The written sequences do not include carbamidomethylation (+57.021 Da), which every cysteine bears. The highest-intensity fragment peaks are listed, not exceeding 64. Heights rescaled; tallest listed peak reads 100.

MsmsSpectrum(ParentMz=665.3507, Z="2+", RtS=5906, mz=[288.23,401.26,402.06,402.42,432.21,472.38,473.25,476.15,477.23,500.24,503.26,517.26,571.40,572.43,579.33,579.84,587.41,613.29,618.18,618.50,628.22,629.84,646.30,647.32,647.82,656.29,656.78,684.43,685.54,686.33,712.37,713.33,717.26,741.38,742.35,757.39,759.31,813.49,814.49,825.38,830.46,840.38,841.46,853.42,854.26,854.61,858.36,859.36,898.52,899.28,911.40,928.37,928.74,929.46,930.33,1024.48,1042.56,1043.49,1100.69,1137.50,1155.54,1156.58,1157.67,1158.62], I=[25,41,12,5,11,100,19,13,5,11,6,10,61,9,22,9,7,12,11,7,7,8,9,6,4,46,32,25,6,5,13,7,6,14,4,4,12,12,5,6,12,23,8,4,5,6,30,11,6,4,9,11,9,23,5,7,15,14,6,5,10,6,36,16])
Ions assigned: y2 at 288.23, y3 at 401.26, y4 at 472.38, y5 at 571.40, y6 at 684.43, y7 at 813.49, y10 at 1100.69, y11 at 1157.67, y11^2+ at 579.33, y12^2+ at 629.84, b6 at 517.26, b7 at 646.30, b8 at 759.31, b9 at 858.36, b10 at 929.46, b11 at 1042.56, b12 at 1155.54, b7-H2O at 628.22, b8-H2O at 741.38, b9-H2O at 840.38, b10-H2O at 911.40, b11-H2O at 1024.48, b12-H2O at 1137.50, precursor-H2O^2+ at 656.29, y4 isotope at 473.25, y5 isotope at 572.43, y6 isotope at 685.54, b8-H2O isotope at 742.35, y7 isotope at 814.49, b9-H2O isotope at 841.46, b9 isotope at 859.36, b10 isotope at 930.33, b12 isotope at 1156.58, y11 isotope at 1158.62
Candidate: ATGGDDELVALLR
Certainty: 99%
Elemental formula: C56H96N16O21
Monoisotopic mass: 1328.6936 Da
Share of listed intensity explained: 71%
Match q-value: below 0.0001
Protein: Uncharacterized protein (AB1Y20_011275, A0AB34IP37)
Neutral mass: 1328.687 Da
Residues the ladder does not order: G4-D6

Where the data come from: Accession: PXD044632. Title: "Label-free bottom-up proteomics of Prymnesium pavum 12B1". This one is from Prymnesium parvum. Protein digestion was performed with trypsin. Spectra from Orbitrap Fusion, fragmentation method CID. Fragments were measured at unit resolution, so match them within 0.5 m/z.